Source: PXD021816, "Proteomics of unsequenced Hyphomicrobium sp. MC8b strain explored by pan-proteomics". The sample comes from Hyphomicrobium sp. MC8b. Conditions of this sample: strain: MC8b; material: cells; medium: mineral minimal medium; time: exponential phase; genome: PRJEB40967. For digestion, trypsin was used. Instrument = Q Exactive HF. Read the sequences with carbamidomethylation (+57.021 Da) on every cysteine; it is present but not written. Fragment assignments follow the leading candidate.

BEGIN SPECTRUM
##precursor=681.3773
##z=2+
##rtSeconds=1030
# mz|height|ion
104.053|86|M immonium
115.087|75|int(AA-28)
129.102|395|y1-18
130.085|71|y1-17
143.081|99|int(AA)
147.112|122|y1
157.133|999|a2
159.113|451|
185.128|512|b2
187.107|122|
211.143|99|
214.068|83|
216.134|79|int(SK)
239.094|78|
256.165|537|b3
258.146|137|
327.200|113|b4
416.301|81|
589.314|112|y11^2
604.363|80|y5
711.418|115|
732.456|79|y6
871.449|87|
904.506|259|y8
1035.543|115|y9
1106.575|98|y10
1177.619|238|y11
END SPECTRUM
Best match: AIAAMGDKIESKK
Confidence in the match: secure, 99%
Runners-up: none in contention
Modified residues: none | Precursor mass error: +1.2 ppm | Intensity explained: 76% | Bonds covered: 7 of 12 | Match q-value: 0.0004 | Order not shown by the fragments: A1-I2, G6-D7, I9-K12